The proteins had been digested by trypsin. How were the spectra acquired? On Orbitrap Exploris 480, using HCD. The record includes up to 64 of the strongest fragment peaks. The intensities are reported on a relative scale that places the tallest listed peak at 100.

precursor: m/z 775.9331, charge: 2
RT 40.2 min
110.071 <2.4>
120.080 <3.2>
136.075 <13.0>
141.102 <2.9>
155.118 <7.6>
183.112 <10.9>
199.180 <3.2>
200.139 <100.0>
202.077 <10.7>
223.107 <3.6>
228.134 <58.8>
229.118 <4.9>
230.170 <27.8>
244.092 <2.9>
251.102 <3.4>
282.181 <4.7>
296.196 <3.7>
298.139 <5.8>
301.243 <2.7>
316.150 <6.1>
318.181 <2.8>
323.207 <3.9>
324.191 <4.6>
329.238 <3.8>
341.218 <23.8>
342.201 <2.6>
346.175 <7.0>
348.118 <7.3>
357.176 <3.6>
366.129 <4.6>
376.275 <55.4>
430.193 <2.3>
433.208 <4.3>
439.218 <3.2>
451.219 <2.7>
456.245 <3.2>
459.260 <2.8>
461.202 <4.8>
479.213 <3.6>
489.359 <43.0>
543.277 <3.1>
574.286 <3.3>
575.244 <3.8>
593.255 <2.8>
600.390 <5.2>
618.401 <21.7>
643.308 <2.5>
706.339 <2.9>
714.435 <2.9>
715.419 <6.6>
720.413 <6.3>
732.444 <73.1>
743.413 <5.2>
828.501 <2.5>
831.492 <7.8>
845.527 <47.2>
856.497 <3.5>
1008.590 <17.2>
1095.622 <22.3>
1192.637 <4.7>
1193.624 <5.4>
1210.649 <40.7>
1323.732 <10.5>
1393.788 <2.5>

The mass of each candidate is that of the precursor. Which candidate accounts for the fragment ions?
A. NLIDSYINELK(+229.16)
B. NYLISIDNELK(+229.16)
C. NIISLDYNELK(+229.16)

Best fit: A
In terms of matched b and y ions, the counts are 14 for A, 4 for B and 8 for C.

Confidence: 99%
Peaks accounted for: 136.075 = immonium Y | 200.139 = a2 | 223.107 = internal-SY-CO | 228.134 = b2 | 229.118 = internal-ID | 230.170 = whole tag | 244.092 = internal-NE | 251.102 = internal-SY | 298.139 = internal-IDS-H2O | 316.150 = internal-IDS | 323.207 = b3-H2O | 324.191 = b3-NH3 | 341.218 = b3 | 342.201 = internal-LID | 348.118 = internal-DSY-H2O | 357.176 = internal-INE | 366.129 = internal-DSY | 376.275 = y1 | 439.218 = b4-NH3 | 456.245 = b4 | 479.213 = internal-IDSY | 489.359 = y2 | 543.277 = b5 | 600.390 = y3-H2O | 618.401 = y3 | 706.339 = b6 | 714.435 = y4-H2O | 715.419 = y4-NH3 | 732.444 = y4 | 828.501 = y5-NH3 | 845.527 = y5 | 1008.590 = y6 | 1095.622 = y7 | 1192.637 = y8-H2O | 1193.624 = y8-NH3 | 1210.649 = y8 | 1323.732 = y9